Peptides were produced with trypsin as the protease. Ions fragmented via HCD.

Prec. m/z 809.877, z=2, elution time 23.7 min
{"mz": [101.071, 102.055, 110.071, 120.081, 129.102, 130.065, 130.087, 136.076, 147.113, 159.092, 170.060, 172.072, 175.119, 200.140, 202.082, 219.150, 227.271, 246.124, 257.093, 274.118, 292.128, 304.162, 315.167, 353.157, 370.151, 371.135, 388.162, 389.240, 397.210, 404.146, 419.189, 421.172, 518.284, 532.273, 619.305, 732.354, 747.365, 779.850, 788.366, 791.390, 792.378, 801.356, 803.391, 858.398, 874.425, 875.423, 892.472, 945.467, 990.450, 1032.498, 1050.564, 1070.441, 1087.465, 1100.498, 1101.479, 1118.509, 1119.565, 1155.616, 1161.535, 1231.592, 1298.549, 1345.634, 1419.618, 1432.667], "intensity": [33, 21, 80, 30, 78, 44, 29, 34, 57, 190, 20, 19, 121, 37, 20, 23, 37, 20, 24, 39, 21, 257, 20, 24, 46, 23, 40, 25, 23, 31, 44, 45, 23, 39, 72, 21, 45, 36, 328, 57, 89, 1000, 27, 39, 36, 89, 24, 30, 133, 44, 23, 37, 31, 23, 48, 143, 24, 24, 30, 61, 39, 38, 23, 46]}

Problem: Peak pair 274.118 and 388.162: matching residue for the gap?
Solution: Peak-to-peak difference 114.044; matches asparagine (N), residue mass 114.043.

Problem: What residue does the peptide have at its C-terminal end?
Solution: Arginine, i.e. R.

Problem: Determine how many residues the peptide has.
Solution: Peptide length = 13 residues.

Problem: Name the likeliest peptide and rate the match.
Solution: WSNLQDQQSIDER, high, 99%

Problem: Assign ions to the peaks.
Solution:
- precursor-17^2, 801.36
- y2, 304.16
- imm W, 159.09
- y9, 1118.51
- y8, 990.45
- y1, 175.12
- y7, 875.42
- y5, 619.31
- y10, 1231.59
- y9-17, 1101.48
- y12, 1432.67
- b3-18, 370.15
- y6, 747.37
- y3, 419.19
- b3, 388.16
- b2, 274.12
- y4, 532.27
- y7-17, 858.40
- y11, 1345.63
- imm Q, 101.07
- y9-18, 1100.50
- b3-17, 371.14
- imm E, 102.06
- internal SN, 202.08
- a2, 246.12
- internal SNL, 315.17

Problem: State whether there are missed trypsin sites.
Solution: None were missed.

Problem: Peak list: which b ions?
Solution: b2 and b3.

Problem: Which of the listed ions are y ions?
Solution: y1, y2, y3, y4, y5, y6, y7, y8, y9, y10, y11 and y12.

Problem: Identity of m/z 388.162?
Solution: m/z 388.162 represents b3, namely the first 3 residues (WSN), charge 1+.